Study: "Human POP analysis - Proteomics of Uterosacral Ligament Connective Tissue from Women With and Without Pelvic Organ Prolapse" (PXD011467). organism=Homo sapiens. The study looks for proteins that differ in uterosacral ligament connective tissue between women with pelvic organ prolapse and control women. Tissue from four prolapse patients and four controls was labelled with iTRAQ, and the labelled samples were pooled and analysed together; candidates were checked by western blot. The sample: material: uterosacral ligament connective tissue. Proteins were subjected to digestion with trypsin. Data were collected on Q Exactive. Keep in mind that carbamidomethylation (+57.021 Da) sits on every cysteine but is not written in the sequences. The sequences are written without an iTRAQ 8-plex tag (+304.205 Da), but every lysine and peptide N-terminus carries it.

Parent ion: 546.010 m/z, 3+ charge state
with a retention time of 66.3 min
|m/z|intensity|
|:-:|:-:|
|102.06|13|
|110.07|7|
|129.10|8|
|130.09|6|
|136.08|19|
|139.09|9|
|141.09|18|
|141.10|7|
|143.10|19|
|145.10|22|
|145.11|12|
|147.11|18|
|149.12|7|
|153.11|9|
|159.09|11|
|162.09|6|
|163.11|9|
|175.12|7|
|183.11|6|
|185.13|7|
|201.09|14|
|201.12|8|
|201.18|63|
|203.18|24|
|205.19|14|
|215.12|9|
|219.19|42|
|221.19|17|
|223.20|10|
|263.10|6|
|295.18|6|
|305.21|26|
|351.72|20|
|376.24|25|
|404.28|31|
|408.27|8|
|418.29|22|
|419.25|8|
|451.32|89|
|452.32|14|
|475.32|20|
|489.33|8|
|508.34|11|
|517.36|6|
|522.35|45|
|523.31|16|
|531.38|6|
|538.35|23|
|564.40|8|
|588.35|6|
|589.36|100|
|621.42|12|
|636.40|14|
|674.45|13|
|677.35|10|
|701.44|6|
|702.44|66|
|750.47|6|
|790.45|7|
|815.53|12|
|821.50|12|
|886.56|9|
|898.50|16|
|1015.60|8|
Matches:
1. VANIIAEVAK (0.99)
Monoisotopic mass: 1635.0181 Da | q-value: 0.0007 | Precursor neutral mass: 1635.008 Da | Order not fixed by the main ion series: none
What each peak is:
ion	m/z
Imm-E	102.06
intact tag	305.21
b1	404.28
y1	451.32
b2	475.32
y2	522.35
b3	589.36
y3	621.42
a4	674.45
b4	702.44
y4	750.47
b5	815.53
y5	821.50
b6	886.56
b7	1015.60